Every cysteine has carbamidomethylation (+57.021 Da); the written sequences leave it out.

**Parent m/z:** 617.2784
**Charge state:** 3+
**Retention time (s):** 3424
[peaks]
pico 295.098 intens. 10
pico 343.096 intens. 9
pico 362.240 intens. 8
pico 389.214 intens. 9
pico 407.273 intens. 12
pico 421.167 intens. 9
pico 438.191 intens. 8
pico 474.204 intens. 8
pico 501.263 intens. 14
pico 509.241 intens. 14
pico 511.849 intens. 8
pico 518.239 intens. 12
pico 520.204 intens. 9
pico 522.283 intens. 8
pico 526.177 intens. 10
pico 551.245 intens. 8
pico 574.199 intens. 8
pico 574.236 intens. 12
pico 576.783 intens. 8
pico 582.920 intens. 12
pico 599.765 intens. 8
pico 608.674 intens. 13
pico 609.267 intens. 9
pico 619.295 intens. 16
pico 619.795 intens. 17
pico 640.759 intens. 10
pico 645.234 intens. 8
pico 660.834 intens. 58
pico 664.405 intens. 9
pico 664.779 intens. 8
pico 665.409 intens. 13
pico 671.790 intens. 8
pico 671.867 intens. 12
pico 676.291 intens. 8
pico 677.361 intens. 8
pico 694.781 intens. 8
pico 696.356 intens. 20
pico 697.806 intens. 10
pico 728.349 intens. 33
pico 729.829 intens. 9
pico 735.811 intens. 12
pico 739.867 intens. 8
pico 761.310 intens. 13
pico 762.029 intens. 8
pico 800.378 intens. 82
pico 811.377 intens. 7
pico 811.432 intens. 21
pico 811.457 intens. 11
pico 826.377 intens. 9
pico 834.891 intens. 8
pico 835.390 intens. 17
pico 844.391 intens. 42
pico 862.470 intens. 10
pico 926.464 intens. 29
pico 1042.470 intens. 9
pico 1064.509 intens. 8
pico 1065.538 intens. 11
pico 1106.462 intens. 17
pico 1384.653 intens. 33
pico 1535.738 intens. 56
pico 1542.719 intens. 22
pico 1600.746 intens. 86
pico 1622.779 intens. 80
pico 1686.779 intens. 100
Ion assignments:
mz,ion
664.405,y6
811.432,y7 +M(+15.99)
926.464,y8 +D
619.295,y11++ +SSH
1384.653,y12 +F
728.349,y13++ +A
1542.719,y14 +S
800.378,y15++ +G
1686.779,y16 +S
520.204,b10++
862.470,y8-CH4SO
1535.738,y15-CH4SO
1622.779,y16-CH4SO
834.891,y16-H2O++
835.390,y16-NH3++
619.795,y11++ iso1
Interpretation: YSGSAFSSHDM(+15.99)GLSIFK, very likely, 90%
Modifications: oxidation on M11 | Formula: C82H120N20O27S | Error: -11.8 ppm | Matched intensity: 46% | Bonds covered: 9 of 16 | Order not fixed by the main ion series: S7-H9, G12-K17

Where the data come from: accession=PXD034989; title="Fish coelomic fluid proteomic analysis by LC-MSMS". Peptides were produced with trypsin as the protease. Note that the instrument was timsTOF Pro.